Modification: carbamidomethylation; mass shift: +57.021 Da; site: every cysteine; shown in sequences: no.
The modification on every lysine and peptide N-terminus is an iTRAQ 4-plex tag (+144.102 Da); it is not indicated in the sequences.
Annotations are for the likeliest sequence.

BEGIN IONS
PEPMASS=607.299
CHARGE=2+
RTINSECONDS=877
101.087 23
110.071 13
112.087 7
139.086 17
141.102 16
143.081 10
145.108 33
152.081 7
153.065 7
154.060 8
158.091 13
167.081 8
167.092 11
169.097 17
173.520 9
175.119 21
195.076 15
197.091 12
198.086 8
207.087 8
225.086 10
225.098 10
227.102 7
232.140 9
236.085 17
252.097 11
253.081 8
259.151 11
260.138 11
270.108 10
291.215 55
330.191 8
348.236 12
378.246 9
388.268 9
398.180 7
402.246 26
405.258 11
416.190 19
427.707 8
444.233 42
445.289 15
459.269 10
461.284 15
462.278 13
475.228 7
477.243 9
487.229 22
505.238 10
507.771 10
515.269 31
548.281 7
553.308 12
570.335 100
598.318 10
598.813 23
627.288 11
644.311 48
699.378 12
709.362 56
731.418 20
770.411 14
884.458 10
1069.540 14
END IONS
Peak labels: 709.362 -> y7, 145.108 -> intact tag, 487.229 -> b4-H2O, 175.119 -> y1, 416.190 -> b3-H2O, 158.091 -> y1-NH3, 260.138 -> b1, 505.238 -> b4, 477.243 -> a4, 232.140 -> a1, 112.087 -> Imm-R-NH3
Peptide call: DSSAPGGPPER - strong
Modifications: only the fixed ones
Elemental formula: C47[13C]3H80N15[15N]O19
Theoretical neutral mass: 1212.5857 Da
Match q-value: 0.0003
Taxon: Homo sapiens
Residues whose order the peaks leave open: S2-A4, P5-E10

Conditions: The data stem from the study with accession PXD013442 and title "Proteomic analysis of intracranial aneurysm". Organism(s): Homo sapiens. Sample details: material: brain vessel tissue; groups in itraq mix: control and three intracranial aneurysm subgroups (pooled). The proteins underwent trypsin digestion. Instrument: LTQ Orbitrap; fragmentation: HCD.